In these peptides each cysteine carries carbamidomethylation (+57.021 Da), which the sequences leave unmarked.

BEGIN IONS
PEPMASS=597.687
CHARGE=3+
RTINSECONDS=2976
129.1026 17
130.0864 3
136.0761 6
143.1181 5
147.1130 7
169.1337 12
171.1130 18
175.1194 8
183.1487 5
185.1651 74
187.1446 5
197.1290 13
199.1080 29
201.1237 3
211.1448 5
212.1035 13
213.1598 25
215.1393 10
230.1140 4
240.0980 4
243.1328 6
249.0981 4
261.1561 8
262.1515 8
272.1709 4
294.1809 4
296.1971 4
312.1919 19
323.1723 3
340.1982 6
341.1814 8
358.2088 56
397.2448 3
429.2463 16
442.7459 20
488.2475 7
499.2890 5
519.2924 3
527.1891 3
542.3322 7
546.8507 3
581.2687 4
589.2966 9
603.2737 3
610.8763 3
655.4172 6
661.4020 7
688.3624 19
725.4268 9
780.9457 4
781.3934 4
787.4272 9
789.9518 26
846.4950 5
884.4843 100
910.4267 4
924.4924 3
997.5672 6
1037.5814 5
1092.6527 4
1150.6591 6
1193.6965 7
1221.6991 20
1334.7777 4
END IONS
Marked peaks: 147.1130: y1 | 261.1561: y2 | 358.2088: y3 | 429.2463: y4 | 542.3322: y5 | 655.4172: y6 | 546.8507: y10++ | 610.8763: y11++ | 661.4020: y12++ | 725.4268: y13++ | 789.9518: y14++ | 846.4950: y15++ | 213.1598: b2 | 129.1026: y1-H2O | 130.0864: y1-NH3 | 340.1982: y3-H2O | 341.1814: y3-NH3 | 780.9457: y14-H2O++ | 185.1651: a2
Best match: VIEQTQRPAIILAPNK
Assignment confidence: very strong
Lower-ranked matches: none in contention
Modified residues: none; Organism: Paracoccus denitrificans; Observed mass: 1790.039 Da; Order not fixed by the main ion series: R7-I10
Likely interfering peptide: TPIPVVTPESR [z=2] - 175.1194: y1 | 199.1080: b2 | 262.1515: y2 | 312.1919: b3 | 488.2475: y4 | 589.2966: y5 | 688.3624: y6 | 787.4272: y7 | 884.4843: y8 | 997.5672: y9

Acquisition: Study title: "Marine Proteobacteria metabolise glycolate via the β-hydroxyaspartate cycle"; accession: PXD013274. Sample organism: Paracoccus denitrificans PD1222. Experimental condition: strain: PD1222; material: cells; time: mid-exponential phase; extract: SDS lysate, tryptic peptides (SP3). The digesting enzyme was trypsin. Data acquired on Q Exactive.